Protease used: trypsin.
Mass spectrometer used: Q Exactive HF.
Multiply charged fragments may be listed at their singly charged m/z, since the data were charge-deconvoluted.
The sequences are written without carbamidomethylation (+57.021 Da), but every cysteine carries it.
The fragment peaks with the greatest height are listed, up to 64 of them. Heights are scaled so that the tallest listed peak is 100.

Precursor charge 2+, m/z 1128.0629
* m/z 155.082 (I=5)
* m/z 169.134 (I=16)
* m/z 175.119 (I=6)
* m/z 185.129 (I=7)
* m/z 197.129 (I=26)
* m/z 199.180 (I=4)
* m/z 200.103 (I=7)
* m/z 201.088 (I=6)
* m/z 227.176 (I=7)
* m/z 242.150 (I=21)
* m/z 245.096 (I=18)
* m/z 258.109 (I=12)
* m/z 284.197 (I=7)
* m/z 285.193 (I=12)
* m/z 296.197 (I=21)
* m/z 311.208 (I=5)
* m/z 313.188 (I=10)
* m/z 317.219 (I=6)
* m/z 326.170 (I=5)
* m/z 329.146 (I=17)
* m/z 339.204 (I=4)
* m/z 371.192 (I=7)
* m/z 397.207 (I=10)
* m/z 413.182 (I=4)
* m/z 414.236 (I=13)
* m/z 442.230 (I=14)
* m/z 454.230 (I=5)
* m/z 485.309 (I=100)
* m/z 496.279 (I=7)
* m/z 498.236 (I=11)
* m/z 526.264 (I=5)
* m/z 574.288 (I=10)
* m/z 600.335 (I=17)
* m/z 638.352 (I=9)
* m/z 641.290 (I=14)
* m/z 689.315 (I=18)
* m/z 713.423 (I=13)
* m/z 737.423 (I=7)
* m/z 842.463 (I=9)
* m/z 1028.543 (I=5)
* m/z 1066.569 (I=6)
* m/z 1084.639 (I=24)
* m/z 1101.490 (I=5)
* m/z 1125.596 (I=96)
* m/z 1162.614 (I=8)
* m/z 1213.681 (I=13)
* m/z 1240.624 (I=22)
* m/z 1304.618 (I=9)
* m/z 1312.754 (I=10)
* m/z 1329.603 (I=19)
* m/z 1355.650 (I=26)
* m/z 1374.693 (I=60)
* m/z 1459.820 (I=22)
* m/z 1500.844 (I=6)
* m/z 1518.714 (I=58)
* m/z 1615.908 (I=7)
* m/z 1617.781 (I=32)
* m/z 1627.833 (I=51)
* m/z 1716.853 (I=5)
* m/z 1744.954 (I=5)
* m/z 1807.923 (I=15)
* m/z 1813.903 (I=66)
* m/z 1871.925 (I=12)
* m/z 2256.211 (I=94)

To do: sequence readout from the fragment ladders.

The precursor sits at m/z 1128.0629 with charge 2+, so the neutral mass is 2254.111 Da.

y series, C-terminal end first, starting from the mass of water plus a proton (19.018):
y 317.219: +298.201 = an unresolved gap
y 485.309: +168.090 = a mass that would fit A + P
y 600.335: +115.026 = D
y 713.423: +113.088 = L/I
y 842.463: +129.040 = E
y 1028.543: +186.080 = W
y 1125.596: +97.053 = P
y 1240.624: +115.028 = D
y 1355.650: +115.026 = D
y 1518.714: +163.064 = Y
y 1617.781: +99.067 = V
y 1716.853: +99.072 = V
y 1813.903: +97.050 = P
MH+ exceeds the last y ion by 441.22, corresponding to an unresolved gap

b series, N-terminal end first, starting from the mass of a proton (1.007):
b2 185.129: +184.122 = a mass that would fit A + L/I
b3 242.150: +57.021 = G
b4 313.188: +71.038 = A
b5 442.230: +129.042 = E
b7 638.352: +196.122 = a mass that would fit P + V
b8 737.423: +99.071 = V

These singly charged ions give only part of the sequence: [184.122 Da]GAEPVVYDDPWELD[168.090 Da][298.201 Da]. Leu and Ile weigh the same, so both are written L.

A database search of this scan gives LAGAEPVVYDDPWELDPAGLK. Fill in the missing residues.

LA accounts for the 184.122 gap (calc. 184.121).
PA accounts for the 168.090 gap (calc. 168.090).
GLK accounts for the 298.201 gap (calc. 298.200).
The peptide's calculated mass is 2254.116 Da.

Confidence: 99%
Peak labels: 317.219: y3, 485.309: y5, 600.335: y6, 713.423: y7, 842.463: y8, 1028.543: y9, 1125.596: y10, 1240.624: y11, 1355.650: y12, 1518.714: y13, 1617.781: y14, 1716.853: y15, 1813.903: y16, 185.129: b2, 242.150: b3, 313.188: b4, 442.230: b5, 638.352: b7, 737.423: b8, 285.193: a4, 414.236: a5, 169.134: internal PV-CO, 197.129: internal PV, 200.103: internal AGA, 201.088: internal AE, 258.109: internal GAE, 296.197: internal PVV, 326.170: internal EPV, 329.146: internal AGAE, 339.204: internal PAGL, 397.207: internal AEPV, 413.182: internal PWE, 526.264: internal PWEL, 574.288: internal PVVYD, 641.290: internal PWELD, 689.315: internal PVVYDD